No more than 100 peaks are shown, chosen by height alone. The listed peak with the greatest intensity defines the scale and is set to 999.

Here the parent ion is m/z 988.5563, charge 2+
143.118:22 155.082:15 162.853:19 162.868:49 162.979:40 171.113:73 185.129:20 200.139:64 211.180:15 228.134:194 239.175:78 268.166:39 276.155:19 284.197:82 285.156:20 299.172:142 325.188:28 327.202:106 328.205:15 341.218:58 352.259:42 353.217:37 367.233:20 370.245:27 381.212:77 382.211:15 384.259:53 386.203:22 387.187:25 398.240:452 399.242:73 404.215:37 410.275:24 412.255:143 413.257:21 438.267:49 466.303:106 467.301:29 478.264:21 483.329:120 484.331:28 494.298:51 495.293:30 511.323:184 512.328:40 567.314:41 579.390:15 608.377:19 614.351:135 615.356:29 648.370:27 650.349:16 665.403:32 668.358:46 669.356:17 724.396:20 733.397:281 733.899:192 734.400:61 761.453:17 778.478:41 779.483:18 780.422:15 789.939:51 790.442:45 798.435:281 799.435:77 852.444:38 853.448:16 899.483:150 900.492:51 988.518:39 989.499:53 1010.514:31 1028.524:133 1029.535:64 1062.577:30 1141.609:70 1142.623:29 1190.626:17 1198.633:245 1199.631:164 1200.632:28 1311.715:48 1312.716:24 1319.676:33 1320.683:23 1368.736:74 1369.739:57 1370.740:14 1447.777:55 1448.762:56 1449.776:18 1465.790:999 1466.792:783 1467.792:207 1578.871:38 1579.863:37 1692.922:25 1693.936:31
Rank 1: VAINLPGLGIETPSPIQEK, 99%
Modifications: none
Formula: C89H150N22O28
Calculated monoisotopic mass: 1975.0990 Da
Source protein: DEAD/DEAH box helicase domain protein (Pden_1743, A1B2U6)
Position in protein: 78-96
Species: Paracoccus denitrificans
Residues whose order the peaks leave open: V1-A2, P13-S14, P15-I16, E18-K19
Assignments:
- y_14, 1465.790
- y_14 iso1, 1466.792
- b_4, 398.240
- y_7, 798.435
- y_14^2+, 733.397
- y_11, 1198.633
- y_14 iso2, 1467.792
- int(IN), 228.134
- y_14^2+ iso1, 733.899
- b_5, 511.323
- y_11 iso1, 1199.631
- y_8, 899.483
- int(AINL), 412.255
- int(AIN), 299.172
- y_5, 614.351
- y_9, 1028.524
- a_5, 483.329
- b_3, 284.197
- b_4-NH3, 381.212
- y_7 iso1, 799.435
- y_13, 1368.736
- b_2, 171.113
- b_4 iso1, 399.242
- y_10, 1141.609
- int(IN-CO), 200.139
- y_9 iso1, 1029.535
- y_14^2+ iso2, 734.400
- int(INL), 341.218
- y_13 iso1, 1369.739
- y_14-NH3, 1448.762
- y_14-H2O, 1447.777
- y_15^2+, 789.939
- y_8 iso1, 900.492
- b_5-NH3, 494.298
- y_12, 1311.715
- y_15^2+ iso1, 790.442
- int(PGLGIE), 567.314
- b_8, 778.478
- b_5 iso1, 512.328
- int(LPG), 268.166
- y_15, 1578.871
- y_3, 404.215
- y_15 iso1, 1579.863
- b_7, 665.403
- y_16 iso1, 1693.936
- y_9-H2O, 1010.514
- y_5 iso1, 615.356
- int(NLP), 325.188
- y_11 iso2, 1200.632
- a_5 iso1, 484.331
- a_4, 370.245
- b_7-NH3, 648.370
- y_3-NH3, 387.187
- y_16, 1692.922
- y_12 iso1, 1312.716
- a_2, 143.118
- y_3-H2O, 386.203
- int(AINL) iso1, 413.257
- int(AI), 185.129
- y_14-H2O^2+, 724.396
- y_2, 276.155
- b_6, 608.377
- y_14-NH3 iso1, 1449.776
- b_8 iso1, 779.483
- b_8-NH3, 761.453
- y_7-H2O, 780.422
- int(NLPG), 382.211
- int(PG), 155.082
- y_13 iso2, 1370.740

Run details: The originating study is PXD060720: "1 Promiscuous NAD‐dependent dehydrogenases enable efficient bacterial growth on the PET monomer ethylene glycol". Species of origin: Paracoccus denitrificans SD1. Sample conditions: material: cells. Enzymatic digestion was performed using trypsin. The spectra come from Orbitrap Exploris 480, and fragmentation was by HCD.